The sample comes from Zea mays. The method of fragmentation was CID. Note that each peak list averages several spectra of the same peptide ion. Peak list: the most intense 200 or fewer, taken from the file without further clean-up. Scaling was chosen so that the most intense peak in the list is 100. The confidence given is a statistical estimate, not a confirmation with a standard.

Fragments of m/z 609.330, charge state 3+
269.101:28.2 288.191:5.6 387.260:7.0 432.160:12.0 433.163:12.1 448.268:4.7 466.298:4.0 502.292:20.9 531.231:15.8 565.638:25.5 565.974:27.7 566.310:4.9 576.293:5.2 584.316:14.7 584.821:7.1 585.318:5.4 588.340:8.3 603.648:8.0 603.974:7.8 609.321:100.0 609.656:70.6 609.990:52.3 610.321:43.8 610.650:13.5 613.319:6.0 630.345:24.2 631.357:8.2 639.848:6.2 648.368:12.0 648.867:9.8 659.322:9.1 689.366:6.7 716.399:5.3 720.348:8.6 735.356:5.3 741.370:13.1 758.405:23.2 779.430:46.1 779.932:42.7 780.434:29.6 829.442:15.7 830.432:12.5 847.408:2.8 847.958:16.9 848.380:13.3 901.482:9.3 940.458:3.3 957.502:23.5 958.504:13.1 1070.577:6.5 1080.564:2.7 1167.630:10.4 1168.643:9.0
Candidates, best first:
  MHYVKPLGAAQQDVLR, confident
Mods: none; Molecular formula: C81H132N24O22S; Explained intensity: 89%; Bond coverage: 12 of 15
Fragment ions: 609.321 [p+++], 609.656 [p+++ M+1], 609.990 [p+++ M+2], 779.430 [y14++], 610.321 [p+++ M+3], 779.932 [y14++ M+1], 780.434 [y14++ M+2], 269.101 [b2+], 565.974 [y15+++ M+1], 565.638 [y15+++], 630.345 [y5+], 957.502 [y9+], 758.405 [y6+], 502.292 [y4+], 847.958 [y15++], 531.231 [b4+], 829.442 [y7+], 584.316 [y11++], 741.370 [y6-NH3+], 958.504 [y9+ M+1], 830.432 [y7+ M+1], 432.160 [b3+], 648.368 [y12++], 1167.630 [y11+], 648.867 [y12++ M+1], 659.322 [b5+], 1168.643 [y11+ M+1], 720.348 [b13++], 631.357 [y5+ M+1], 603.648 [p-NH3+++], 603.974 [p-NH3+++ M+1], 584.821 [y11++ M+1], 387.260 [y3+], 1070.577 [y10+], 639.848 [y12-NH3++], 613.319 [y5-NH3+], 585.318 [y11++ M+2], 566.310 [y15+++ M+2], 940.458 [y9-NH3+]